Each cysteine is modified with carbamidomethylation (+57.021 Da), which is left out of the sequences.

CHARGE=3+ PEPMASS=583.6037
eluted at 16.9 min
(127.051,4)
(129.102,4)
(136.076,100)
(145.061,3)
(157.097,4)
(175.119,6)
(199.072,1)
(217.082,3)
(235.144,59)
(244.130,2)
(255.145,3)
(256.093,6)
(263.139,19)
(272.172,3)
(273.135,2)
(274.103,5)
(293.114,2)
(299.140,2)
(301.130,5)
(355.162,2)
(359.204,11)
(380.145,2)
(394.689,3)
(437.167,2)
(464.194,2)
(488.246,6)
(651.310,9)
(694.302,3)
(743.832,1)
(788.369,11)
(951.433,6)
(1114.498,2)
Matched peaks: 127.051 int(GS-H2O); 129.102 int(VG-CO); 136.076 immonium Y; 145.061 int(GS); 157.097 int(VG); 175.119 y1; 199.072 int(SE-H2O); 217.082 int(SE); 235.144 a2; 244.130 int(VGS); 255.145 y2-NH3; 256.093 int(GSE-H2O); 263.139 b2; 272.172 y2; 273.135 int(YH-CO); 274.103 int(GSE); 293.114 int(EY); 301.130 int(YH); 359.204 y3; 380.145 int(SEY); 394.689 y6 2+; 437.167 int(GSEY); 464.194 int(YYH); 488.246 y4; 651.310 y5; 694.302 y11 2+; 743.832 y12 2+; 788.369 y6; 951.433 y7; 1114.498 y8
Likeliest peptide: VYVGSEYYHYESPR
How sure: confident
Chemical formula: C81H109N19O25 | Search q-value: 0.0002 | Precursor neutral mass: 1747.789 Da

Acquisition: Digestion: trypsin. Fragmentation: HCD; instrument: Q Exactive.